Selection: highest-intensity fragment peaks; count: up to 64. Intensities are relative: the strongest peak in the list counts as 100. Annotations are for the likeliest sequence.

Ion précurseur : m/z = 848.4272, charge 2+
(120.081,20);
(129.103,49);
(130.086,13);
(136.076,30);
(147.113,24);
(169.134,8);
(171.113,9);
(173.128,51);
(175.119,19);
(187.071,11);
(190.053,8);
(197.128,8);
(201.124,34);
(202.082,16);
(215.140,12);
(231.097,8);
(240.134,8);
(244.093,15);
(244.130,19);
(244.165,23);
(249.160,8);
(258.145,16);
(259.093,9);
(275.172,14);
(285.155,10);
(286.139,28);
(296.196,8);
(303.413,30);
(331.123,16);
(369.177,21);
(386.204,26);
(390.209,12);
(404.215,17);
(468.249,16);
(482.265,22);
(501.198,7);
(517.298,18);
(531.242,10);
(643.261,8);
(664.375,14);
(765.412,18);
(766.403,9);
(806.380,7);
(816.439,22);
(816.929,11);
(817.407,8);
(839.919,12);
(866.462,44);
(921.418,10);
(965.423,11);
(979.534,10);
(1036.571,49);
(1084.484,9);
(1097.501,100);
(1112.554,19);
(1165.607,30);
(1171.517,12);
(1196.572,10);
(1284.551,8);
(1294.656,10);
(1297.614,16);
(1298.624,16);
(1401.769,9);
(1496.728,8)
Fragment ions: 147.11: y1+, 275.17: y2+, 404.22: y3+, 517.30: y4+, 664.38: y5+, 765.41: y6+, 866.46: y7+, 1036.57: y9+, 1165.61: y10+, 1294.66: y11+, 201.12: b2+, 531.24: b5+, 129.10: y1-H2O+, 130.09: y1-NH3+, 258.15: y2-NH3+, 386.20: y3-H2O+, 643.26: b6-NH3+, 173.13: a2+, 839.92: parent-NH3++, 331.12: int SNE, 120.08: F immonium
Leading candidate: SLSNEEGLTTFIEQK
Assignment confidence: 0.99
PTMs: none
Calculated mass: 1694.8363 Da
Intensity explained: 43%
Cleavage: one end was not made by the enzyme
Residues whose order the peaks leave open: S1-L2, S3-N4, G7-L8

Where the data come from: enzyme=trypsin. Fragmentation = HCD.